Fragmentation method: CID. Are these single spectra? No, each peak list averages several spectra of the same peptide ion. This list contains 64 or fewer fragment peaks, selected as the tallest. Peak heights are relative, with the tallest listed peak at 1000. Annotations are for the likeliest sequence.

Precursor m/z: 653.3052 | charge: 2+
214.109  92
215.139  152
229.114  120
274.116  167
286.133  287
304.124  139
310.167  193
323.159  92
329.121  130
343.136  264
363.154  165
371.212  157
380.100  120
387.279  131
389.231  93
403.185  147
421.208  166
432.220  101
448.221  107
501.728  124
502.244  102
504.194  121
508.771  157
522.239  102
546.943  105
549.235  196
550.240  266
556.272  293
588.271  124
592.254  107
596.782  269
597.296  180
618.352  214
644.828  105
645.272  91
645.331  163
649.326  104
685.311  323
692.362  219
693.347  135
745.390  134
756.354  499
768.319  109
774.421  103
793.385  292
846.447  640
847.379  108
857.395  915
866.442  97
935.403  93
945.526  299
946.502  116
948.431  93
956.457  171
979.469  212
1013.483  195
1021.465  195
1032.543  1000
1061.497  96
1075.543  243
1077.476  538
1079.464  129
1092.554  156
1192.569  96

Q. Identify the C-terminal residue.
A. K, lysine.

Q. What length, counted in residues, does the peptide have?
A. The peptide is 11 residues long.

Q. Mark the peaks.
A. 310.167 y2 +YK, 556.272 y4 +M(ox)V, 685.311 y5 +E, 756.354 y6 +A, 857.395 y7 +T, 1077.476 y9 +GY, 229.114 b2 +DL, 286.133 b3 +G, 550.240 b5 +YT, 793.385 y7-CH4SO, 956.457 y8-CH4SO, 501.728 y8-H2O²⁺, 1013.483 y9-CH4SO, 522.239 a5

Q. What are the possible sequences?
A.
#1 DLGYTAEM(ox)VYK (99%)

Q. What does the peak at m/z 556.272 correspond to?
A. That peak, m/z 556.272, is y4: the last 4 residues (MVYK), charge 1+.

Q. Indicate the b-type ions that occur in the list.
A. b2, b3 and b5.

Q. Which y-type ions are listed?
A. y2, y4, y5, y6, y7 and y9.